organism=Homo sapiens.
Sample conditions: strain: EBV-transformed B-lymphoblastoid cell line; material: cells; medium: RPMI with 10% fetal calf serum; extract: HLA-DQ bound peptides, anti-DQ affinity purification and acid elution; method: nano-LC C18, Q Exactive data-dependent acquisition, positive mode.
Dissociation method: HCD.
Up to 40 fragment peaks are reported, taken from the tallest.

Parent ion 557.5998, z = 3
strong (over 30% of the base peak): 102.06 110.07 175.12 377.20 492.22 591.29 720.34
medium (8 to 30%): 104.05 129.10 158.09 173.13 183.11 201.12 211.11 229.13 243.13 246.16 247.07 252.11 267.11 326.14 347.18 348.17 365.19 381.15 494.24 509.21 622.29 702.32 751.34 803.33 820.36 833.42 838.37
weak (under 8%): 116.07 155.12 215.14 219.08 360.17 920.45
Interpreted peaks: 377.20 (y3); 591.29 (y5); 492.22 (y4); 720.34 (y6); 175.12 (y1); 102.06 (E immonium); 110.07 (H immonium); 820.36 (b7-H2O); 173.13 (int. SL-CO); 494.24 (b4); 702.32 (y6-H2O); 365.19 (b3); 183.11 (int. SL-H2O); 229.13 (y2-NH3); 622.29 (b5); 246.16 (y2); 838.37 (b7); 751.34 (b6); 252.11 (int. NH); 833.42 (y7); 201.12 (int. SL); 158.09 (y1-NH3); 267.11 (int. HE); 247.07 (int. DM); 243.13 (int. LE); 348.17 (b3-NH3); 211.11 (b2-NH3); 381.15 (int. NHE); 347.18 (b3-H2O); 104.05 (M immonium); 509.21 (int. NHEQ); 360.17 (y3-NH3); 215.14 (int. LE-CO); 920.45 (y8); 219.08 (int. DM-CO)
ID: LNHEQESLEVDMAR (near certain, 99%)
Modified residues: none; Theoretical neutral mass: 1669.7730 Da; Error: +2.7 ppm; Cleavages seen: 11 of 13; Species: Homo sapiens; Measured neutral mass: 1669.778 Da; Stretches of unproven order: L1-H3